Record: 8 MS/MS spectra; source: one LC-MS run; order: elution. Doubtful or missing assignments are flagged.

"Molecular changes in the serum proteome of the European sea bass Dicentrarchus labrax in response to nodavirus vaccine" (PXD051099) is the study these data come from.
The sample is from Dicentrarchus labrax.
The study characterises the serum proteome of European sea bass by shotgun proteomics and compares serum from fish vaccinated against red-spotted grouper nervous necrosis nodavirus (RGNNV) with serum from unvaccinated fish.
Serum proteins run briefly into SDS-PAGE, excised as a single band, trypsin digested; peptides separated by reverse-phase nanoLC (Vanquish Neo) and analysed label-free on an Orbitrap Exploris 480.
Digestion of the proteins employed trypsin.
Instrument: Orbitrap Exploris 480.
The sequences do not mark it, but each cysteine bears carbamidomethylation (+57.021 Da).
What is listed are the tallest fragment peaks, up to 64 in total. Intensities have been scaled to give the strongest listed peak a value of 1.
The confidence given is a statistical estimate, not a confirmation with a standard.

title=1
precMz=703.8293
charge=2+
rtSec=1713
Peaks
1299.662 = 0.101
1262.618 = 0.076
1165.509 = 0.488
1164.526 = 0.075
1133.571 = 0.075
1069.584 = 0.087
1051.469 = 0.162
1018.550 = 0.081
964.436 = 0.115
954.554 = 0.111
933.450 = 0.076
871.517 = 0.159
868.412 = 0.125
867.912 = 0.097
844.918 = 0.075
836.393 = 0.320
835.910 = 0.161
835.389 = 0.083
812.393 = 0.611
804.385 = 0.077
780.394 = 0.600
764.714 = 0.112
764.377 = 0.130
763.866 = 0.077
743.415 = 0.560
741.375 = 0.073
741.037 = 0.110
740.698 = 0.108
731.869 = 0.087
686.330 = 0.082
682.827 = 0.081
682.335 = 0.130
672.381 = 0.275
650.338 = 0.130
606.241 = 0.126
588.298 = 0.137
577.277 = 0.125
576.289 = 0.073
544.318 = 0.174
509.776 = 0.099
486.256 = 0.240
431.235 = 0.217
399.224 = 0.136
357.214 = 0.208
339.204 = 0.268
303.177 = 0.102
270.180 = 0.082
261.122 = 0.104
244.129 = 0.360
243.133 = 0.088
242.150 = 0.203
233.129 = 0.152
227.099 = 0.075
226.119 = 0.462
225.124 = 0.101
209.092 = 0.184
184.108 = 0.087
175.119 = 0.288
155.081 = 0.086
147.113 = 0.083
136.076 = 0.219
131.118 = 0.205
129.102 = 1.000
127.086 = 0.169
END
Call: LQNSQ[Deamidated]CVCIQR
Conf.: 0.90
Explained intensity: 14% | Backbone bonds with an ion: 7 of 10
Fragment ions: 175.119 y1; 225.124 b2-NH3; 242.150 b2; 303.177 y2; 576.289 y4; 835.389 y6; 964.436 y7; 1051.469 y8; 1165.509 y9

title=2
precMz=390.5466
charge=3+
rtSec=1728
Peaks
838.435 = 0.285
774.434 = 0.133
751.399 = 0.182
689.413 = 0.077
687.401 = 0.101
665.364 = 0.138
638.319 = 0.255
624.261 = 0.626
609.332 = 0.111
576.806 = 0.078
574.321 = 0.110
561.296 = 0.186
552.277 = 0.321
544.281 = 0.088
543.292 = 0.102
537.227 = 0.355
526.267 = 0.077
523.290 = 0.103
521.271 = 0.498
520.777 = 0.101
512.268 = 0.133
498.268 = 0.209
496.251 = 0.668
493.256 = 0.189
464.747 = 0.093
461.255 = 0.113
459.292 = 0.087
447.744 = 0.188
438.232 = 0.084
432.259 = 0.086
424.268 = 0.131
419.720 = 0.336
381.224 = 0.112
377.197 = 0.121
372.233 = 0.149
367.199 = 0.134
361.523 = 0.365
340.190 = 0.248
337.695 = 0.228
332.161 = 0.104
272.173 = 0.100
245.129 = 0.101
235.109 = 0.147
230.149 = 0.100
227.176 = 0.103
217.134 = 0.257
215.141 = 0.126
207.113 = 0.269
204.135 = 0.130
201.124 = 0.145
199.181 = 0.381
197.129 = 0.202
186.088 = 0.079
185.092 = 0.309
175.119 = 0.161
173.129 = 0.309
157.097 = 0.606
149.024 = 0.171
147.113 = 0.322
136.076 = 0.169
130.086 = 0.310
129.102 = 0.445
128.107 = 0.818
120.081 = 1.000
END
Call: Q[Ammonia-loss]QKQLEREK
Conf.: 0.15
Also possible: QQ[Ammonia-loss]KQLEREK (0.15); QQKQ[Ammonia-loss]LEREK (0.15)
Localization is not certain.
Fragment ions for the first candidate: 129.102 y1-H2O; 130.086 y1-NH3; 147.113 y1; 337.695 y5++; 432.259 y3; 447.744 b7++; 496.251 b4; 512.268 b8++; 543.292 y4-H2O; 544.281 y4-NH3; 561.296 y4; 609.332 b5

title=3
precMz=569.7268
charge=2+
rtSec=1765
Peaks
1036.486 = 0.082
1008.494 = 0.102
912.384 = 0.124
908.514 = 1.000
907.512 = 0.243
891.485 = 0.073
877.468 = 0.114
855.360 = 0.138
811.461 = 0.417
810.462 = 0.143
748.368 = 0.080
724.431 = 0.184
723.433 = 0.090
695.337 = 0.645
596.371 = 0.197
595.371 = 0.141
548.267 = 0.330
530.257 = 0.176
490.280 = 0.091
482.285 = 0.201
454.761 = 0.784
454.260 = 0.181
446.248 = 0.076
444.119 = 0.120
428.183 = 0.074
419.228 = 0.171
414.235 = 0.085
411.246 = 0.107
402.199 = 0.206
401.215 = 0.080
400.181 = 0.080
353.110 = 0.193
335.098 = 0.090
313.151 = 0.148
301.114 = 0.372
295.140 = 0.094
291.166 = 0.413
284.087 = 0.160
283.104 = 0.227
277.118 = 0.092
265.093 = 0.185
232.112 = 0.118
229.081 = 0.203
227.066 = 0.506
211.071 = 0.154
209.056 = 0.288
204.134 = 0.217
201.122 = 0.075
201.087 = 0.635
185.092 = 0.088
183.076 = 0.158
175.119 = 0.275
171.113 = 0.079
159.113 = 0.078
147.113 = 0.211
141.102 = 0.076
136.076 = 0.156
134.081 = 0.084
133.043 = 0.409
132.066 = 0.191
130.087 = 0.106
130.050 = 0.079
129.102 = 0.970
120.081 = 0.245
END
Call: EN[Ammonia-loss]GCFEQSGK
Conf.: 0.75
Fragment ions: 120.081 imm(F); 129.102 y1-H2O; 130.087 y1-NH3; 133.043 imm(C(cam)); 147.113 y1; 204.134 y2; 209.056 b2-H2O; 227.066 b2; 284.087 b3; 291.166 y3; 401.215 y4-H2O; 402.199 y4-NH3; 419.228 y4; 428.183 y7++; 444.119 b4; 530.257 y5-H2O; 548.267 y5; 695.337 y6; 855.360 y7; 912.384 y8

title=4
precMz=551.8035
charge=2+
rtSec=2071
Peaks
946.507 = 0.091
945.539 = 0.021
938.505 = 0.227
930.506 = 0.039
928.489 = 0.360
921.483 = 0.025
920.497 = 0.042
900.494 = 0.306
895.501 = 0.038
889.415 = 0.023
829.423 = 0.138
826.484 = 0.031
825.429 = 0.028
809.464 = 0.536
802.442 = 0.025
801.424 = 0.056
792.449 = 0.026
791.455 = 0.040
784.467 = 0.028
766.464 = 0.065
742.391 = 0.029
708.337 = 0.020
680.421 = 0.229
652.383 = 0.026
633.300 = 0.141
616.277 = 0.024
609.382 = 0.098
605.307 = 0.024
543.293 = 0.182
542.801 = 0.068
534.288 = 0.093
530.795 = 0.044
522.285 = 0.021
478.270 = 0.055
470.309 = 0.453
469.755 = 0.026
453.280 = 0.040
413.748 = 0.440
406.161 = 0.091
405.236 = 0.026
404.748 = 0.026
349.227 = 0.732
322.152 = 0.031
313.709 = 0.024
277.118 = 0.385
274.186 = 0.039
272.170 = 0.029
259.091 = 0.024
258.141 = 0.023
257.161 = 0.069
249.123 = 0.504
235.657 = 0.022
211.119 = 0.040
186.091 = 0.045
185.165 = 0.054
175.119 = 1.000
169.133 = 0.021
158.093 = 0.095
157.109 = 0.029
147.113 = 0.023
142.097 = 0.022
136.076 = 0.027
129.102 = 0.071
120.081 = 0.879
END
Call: FEEARPVVR
Conf.: 0.99
Explained intensity: 87% | Backbone bonds with an ion: 7 of 8
Fragment ions: 120.081 imm(F); 157.109 y1-H2O; 158.093 y1-NH3; 175.119 y1; 235.657 y4++; 249.123 a2; 257.161 y2-NH3; 259.091 int(EE); 274.186 y2; 277.118 b2; 313.709 y5++; 349.227 y6++; 404.748 y7-H2O++; 405.236 y7-NH3++; 406.161 b3; 413.748 y7++; 453.280 y4-NH3; 469.755 y8-NH3++; 470.309 y4; 478.270 y8++; 542.801 precursor-H2O++; 543.293 precursor-NH3++; 605.307 a5; 609.382 y5-NH3; 616.277 b5-NH3; 633.300 b5; 680.421 y6-NH3; 801.424 a7; 809.464 y7-NH3; 826.484 y7; 829.423 b7; 900.494 a8; 928.489 b8; 938.505 y8-NH3

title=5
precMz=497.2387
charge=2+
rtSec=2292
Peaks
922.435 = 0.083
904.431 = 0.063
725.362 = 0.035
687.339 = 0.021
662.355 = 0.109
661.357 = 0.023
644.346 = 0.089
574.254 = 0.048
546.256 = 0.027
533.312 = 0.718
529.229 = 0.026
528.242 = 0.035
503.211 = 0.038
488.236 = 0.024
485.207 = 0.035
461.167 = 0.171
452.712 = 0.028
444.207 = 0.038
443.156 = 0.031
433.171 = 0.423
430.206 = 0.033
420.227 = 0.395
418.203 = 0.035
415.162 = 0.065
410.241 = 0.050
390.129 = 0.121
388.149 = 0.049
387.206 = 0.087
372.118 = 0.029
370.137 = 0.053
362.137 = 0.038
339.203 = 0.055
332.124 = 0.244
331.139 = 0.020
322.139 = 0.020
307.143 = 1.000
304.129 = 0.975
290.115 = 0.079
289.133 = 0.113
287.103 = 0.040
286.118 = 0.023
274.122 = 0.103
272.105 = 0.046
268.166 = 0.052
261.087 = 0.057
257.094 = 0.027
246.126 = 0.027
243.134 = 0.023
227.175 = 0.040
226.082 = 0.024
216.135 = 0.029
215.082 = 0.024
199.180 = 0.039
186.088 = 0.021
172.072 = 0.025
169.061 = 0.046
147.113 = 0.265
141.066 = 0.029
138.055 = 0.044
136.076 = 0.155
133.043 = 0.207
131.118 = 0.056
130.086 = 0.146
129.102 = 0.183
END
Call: AN[Ammonia-loss]YELLCK
Conf.: 0.70
Fragment ions: 129.102 y1-H2O; 130.086 y1-NH3; 133.043 imm(C(cam)); 136.076 imm(Y); 141.066 a2; 147.113 y1; 169.061 b2; 199.180 int(LL-CO); 227.175 int(LL); 243.134 int(EL); 246.126 int(LC-CO); 261.087 int(N[Ammonia-loss]Y); 274.122 int(LC); 289.133 y2-H2O; 290.115 y2-NH3; 304.129 a3; 307.143 y2; 332.124 b3; 372.118 int(N[Ammonia-loss]YE-H2O); 387.206 int(LLC); 390.129 int(N[Ammonia-loss]YE); 420.227 y3; 433.171 a4; 443.156 b4-H2O; 452.712 y7-H2O++; 461.167 b4; 488.236 precursor-H2O++; 503.211 int(N[Ammonia-loss]YEL); 533.312 y4; 546.256 a5; 574.254 b5; 644.346 y5-H2O; 662.355 y5; 687.339 b6; 904.431 y7-H2O; 922.435 y7

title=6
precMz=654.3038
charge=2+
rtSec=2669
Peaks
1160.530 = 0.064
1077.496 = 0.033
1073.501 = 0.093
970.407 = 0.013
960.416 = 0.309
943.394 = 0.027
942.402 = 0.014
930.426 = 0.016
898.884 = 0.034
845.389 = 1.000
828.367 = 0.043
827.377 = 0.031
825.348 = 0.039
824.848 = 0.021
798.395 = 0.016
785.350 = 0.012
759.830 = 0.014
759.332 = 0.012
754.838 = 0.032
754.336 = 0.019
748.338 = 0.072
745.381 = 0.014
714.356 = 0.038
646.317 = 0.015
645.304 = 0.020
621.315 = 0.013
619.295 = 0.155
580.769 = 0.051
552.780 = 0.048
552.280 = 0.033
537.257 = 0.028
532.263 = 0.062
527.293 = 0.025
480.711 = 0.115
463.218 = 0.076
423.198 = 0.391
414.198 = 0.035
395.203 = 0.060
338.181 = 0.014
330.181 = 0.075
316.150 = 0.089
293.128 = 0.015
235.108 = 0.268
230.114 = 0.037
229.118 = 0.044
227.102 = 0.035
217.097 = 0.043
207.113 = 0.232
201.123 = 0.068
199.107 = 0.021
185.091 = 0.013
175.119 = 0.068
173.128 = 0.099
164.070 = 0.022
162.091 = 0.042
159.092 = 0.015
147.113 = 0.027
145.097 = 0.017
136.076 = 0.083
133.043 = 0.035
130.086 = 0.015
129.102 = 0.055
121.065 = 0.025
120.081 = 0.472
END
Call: FSIDPESHGYR
Conf.: 0.99
Explained intensity: 85% | Backbone bonds with an ion: 10 of 10
Fragment ions: 120.081 imm(F); 136.076 imm(Y); 173.128 int(SI-CO); 175.119 y1; 199.107 int(PE-CO); 201.123 int(SI); 207.113 a2; 217.097 b2-H2O; 227.102 int(PE); 229.118 int(ID); 235.108 b2; 316.150 int(SID); 330.181 b3-H2O; 338.181 y2; 395.203 y3; 414.198 y7-H2O++; 423.198 y7++; 463.218 b4; 480.711 y8++; 532.263 y4; 537.257 y9++; 580.769 y10++; 619.295 y5; 645.304 precursor-H2O++; 748.338 y6; 827.377 y7-H2O; 828.367 y7-NH3; 845.389 y7; 942.402 y8-H2O; 943.394 y8-NH3; 960.416 y8; 1073.501 y9; 1160.530 y10

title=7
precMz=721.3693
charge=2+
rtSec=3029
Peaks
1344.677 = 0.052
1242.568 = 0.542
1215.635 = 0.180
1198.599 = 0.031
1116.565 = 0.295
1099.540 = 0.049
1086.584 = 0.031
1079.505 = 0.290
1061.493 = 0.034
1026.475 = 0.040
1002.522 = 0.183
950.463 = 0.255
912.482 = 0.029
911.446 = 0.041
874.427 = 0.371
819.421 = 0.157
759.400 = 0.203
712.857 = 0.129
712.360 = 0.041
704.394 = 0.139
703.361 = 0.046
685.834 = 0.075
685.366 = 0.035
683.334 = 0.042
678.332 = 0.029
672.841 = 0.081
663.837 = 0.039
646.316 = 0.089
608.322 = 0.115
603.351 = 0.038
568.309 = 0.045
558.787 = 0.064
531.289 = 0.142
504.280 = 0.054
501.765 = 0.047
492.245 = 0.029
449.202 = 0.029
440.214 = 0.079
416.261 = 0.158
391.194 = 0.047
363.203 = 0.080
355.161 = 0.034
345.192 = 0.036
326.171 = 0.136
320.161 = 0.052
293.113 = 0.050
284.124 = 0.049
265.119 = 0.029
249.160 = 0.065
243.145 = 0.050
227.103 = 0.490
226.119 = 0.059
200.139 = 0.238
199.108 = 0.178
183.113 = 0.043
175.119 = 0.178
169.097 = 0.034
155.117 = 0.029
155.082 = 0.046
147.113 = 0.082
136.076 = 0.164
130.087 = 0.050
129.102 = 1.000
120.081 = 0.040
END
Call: PEVNKDLDDLQR
Conf.: 0.99
Explained intensity: 47% | Backbone bonds with an ion: 10 of 11
Fragment ions: 175.119 y1; 199.108 a2; 227.103 b2; 243.145 int(NK); 326.171 b3; 416.261 y3; 440.214 b4; 501.765 y8++; 531.289 y4; 558.787 y9++; 568.309 b5; 608.322 y10++; 646.316 y5; 663.837 y11-H2O++; 672.841 y11++; 683.334 b6; 712.360 precursor-H2O++; 712.857 precursor-NH3++; 759.400 y6; 874.427 y7; 911.446 b8; 1002.522 y8; 1026.475 b9; 1099.540 y9-NH3; 1116.565 y9; 1198.599 y10-NH3; 1215.635 y10; 1344.677 y11

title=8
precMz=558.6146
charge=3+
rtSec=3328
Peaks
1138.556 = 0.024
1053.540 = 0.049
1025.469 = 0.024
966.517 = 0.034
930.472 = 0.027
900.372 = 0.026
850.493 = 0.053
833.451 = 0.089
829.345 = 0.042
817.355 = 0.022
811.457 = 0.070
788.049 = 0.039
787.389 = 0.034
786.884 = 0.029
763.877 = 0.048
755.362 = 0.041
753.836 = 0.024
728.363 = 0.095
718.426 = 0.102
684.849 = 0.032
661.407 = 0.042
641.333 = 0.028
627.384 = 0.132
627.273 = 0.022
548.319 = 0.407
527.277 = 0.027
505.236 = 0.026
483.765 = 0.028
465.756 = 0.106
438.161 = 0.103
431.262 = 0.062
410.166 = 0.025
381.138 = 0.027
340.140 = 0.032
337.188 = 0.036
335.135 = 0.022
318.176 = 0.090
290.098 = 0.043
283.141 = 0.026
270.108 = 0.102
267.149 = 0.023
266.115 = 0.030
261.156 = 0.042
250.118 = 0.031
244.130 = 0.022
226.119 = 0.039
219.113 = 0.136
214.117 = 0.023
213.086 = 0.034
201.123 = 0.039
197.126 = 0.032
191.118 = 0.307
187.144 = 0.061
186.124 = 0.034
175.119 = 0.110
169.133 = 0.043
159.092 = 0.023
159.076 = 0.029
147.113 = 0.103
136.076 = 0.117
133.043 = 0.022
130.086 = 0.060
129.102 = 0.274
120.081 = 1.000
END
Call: FASSDLSHW[Oxidation]PVLGNK
Conf.: 0.65
Also possible: FASSDLSH[Oxidation]WPVLGNK (0.10)
Localization is not certain.
Fragment ions for the first candidate: 120.081 imm(F); 129.102 y1-H2O; 130.086 y1-NH3; 147.113 y1; 159.076 int(AS); 159.092 imm(W); 169.133 int(PV-CO); 191.118 a2; 197.126 int(PV); 201.123 int(LS); 219.113 b2; 244.130 y2-NH3; 261.156 y2; 290.098 int(SSD); 318.176 y3; 340.140 int(HW[Oxidation]); 431.262 y4; 483.765 y8++; 527.277 y9++; 627.384 y6; 641.333 y11++; 684.849 y12++; 728.363 y13++; 755.362 b14-H2O++; 763.877 y14++; 966.517 y8; 1053.540 y9